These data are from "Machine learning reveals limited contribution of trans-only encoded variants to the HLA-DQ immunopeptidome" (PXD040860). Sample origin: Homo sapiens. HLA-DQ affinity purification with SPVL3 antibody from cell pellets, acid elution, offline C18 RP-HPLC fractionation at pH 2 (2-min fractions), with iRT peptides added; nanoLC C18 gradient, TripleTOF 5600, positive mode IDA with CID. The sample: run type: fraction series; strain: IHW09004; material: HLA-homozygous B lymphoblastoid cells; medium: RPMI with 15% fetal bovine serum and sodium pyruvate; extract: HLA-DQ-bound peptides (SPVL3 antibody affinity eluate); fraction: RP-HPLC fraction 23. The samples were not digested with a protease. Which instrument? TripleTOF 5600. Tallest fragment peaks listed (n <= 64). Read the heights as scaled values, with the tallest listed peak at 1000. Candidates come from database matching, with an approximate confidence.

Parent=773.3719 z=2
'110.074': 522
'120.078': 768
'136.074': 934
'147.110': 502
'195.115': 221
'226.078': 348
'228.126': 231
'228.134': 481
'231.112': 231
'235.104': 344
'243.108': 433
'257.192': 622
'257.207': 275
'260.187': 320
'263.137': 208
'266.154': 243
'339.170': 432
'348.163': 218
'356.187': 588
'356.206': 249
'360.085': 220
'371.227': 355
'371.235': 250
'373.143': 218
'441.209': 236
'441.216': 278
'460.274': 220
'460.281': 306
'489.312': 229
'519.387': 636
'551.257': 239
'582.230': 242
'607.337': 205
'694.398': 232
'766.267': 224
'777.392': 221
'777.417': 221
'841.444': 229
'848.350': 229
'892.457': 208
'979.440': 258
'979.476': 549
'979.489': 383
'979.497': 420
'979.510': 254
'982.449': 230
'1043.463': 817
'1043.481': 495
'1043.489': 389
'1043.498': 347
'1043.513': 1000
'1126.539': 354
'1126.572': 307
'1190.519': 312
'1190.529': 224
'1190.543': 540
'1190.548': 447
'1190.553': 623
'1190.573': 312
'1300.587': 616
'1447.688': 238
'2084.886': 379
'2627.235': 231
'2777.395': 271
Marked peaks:
m/z 147.110: y1 +K
m/z 260.187: y2 +I
m/z 460.274: y4 +AE
m/z 607.337: y5 +F
m/z 694.398: y6 +S
m/z 841.444: y7 +M(+15.99)
m/z 1043.463: y9 +SD
m/z 1190.543: y10 +F
m/z 228.134: b2 +LN
m/z 356.187: b3 +Q
m/z 371.227: y3-H2O
m/z 777.417: y7-CH4SO
m/z 979.476: y9-CH4SO
m/z 1126.539: y10-CH4SO
m/z 1300.587: y11-H2O
m/z 339.170: b3-NH3
m/z 120.078: imm. F
First choice: LNQFSDM(+15.99)SFAEIK
Confidence: 99%
Competing matches: -
Modifications: oxidation on M7
Molecular formula: C68H104N16O23S
Monoisotopic mass: 1544.7181 Da
Intensity explained: 32%
Taxon: Homo sapiens
Measured neutral mass: 1544.729 Da